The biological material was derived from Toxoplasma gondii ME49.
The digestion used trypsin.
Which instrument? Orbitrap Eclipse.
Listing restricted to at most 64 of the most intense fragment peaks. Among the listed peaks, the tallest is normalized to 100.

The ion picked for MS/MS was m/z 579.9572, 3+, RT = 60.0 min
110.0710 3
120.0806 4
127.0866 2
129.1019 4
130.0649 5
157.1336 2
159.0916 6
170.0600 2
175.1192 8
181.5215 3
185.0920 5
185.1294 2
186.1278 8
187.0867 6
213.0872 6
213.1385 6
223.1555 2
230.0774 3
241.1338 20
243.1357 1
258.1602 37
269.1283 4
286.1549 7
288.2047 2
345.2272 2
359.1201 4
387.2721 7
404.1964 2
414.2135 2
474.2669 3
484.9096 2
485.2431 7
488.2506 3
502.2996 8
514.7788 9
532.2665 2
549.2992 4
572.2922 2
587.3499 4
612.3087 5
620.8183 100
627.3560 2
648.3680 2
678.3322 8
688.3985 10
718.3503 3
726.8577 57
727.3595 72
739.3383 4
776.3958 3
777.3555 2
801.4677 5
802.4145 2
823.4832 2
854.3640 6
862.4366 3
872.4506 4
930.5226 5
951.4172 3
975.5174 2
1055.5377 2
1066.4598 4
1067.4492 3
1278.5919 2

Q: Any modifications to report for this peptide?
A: No, none to report.

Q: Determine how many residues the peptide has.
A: Residues: 15.

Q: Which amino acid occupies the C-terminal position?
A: Arginine (R).

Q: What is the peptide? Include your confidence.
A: WVPDPDRAPSDDVLR
Estimated confidence: 99%

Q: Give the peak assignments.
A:
immonium W 159.0916
y1 175.1192
PS internal 185.0920
PD internal 213.0872
a2 258.1602
b2 286.1549
y2 288.2047
y3 387.2721
y13^3 484.9096
y4 502.2996
y9^2 514.7788
y10^2 572.2922
y11-17^2 612.3087
y11^2 620.8183
y12^2 678.3322
y13-17^2 718.3503
y13^2 726.8577
y13^2 M+1 727.3595
y14^2 776.3958
y8 872.4506
Another precursor seems to contribute: NDELTLEGIR [z=2] - b2 230.0774, y3 345.2272, b3 359.1201, y4 474.2669, y5 587.3499, y6 688.3985, y8 930.5226